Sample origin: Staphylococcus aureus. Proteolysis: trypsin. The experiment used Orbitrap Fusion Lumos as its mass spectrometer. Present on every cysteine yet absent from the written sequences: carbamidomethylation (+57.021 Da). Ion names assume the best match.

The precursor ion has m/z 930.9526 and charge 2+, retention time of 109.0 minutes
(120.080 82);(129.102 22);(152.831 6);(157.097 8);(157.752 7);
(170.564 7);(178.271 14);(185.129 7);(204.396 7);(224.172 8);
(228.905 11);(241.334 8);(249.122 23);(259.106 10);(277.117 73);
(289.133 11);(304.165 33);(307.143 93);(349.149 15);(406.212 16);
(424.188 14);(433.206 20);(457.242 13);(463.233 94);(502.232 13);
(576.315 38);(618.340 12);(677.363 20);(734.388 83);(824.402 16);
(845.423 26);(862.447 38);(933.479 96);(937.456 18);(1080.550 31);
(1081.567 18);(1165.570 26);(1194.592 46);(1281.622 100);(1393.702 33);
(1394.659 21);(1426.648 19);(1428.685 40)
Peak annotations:
y2 307.14
y3 406.21
y4 463.23
y5 576.32
y6 677.36
y7 734.39
y8 862.45
y9 933.48
y10 1080.55
y11 1194.59
y12 1281.62
y13 1428.69
b2 157.10
b3 304.17
b4 433.21
y2-18 289.13
y8-17 845.42
a2 129.10
FE-28 internal 249.12
FE-18 internal 259.11
FE internal 277.12
FSN internal 349.15
FEF internal 424.19
imm F 120.08
Likeliest peptide: GVFEFSNFAQGTIGVCK (confident, 99%)
PTMs: only the fixed ones
Elemental formula: C84H125N21O25S
Calculated mass: 1859.8876 Da
Cleavages seen: 14 of 16
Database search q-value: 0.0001
Observed mass: 1859.891 Da
Cleavage: one end was not made by the enzyme